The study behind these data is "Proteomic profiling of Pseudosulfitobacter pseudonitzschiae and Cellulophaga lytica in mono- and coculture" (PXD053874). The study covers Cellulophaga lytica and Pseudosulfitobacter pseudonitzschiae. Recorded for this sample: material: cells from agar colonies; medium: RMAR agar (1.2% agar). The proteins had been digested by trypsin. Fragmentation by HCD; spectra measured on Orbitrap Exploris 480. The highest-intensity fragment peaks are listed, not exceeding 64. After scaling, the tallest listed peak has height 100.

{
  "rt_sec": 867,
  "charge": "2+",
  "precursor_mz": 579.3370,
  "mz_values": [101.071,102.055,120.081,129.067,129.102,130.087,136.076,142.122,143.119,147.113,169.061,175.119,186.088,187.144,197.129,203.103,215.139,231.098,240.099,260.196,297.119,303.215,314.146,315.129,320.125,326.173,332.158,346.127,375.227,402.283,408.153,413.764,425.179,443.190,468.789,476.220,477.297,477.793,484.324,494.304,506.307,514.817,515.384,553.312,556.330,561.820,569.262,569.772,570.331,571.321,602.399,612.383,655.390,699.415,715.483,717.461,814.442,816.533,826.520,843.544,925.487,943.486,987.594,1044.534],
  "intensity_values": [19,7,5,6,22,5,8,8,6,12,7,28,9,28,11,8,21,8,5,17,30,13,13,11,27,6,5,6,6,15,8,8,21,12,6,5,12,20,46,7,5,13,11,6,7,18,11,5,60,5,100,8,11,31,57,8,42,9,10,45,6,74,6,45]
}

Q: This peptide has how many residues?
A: It contains 10 residues.

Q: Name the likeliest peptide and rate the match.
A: EGQQISLVKR
Certainty: high

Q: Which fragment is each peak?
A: 101.071 (immonium Q), 102.055 (a1), 169.061 (b2-H2O), 175.119 (y1), 186.088 (int. GQ), 297.119 (b3-H2O), 303.215 (y2), 314.146 (int. GQQ), 315.129 (b3), 402.283 (y3), 413.764 (y7-NH3++), 425.179 (b4-H2O), 443.190 (b4), 477.297 (y8-H2O++), 477.793 (y8-NH3++), 506.307 (y9-NH3++), 514.817 (y9++), 570.331 (prec-H2O++), 602.399 (y5), 715.483 (y6), 826.520 (y7-NH3), 843.544 (y7)
Probable second peptide in the scan: ITEDSQPIVR, 2+, precursor 579.31. Ions: 215.139 (b2), 484.324 (y4), 612.383 (y5), 699.415 (y6), 814.442 (y7), 943.486 (y8), 1044.534 (y9)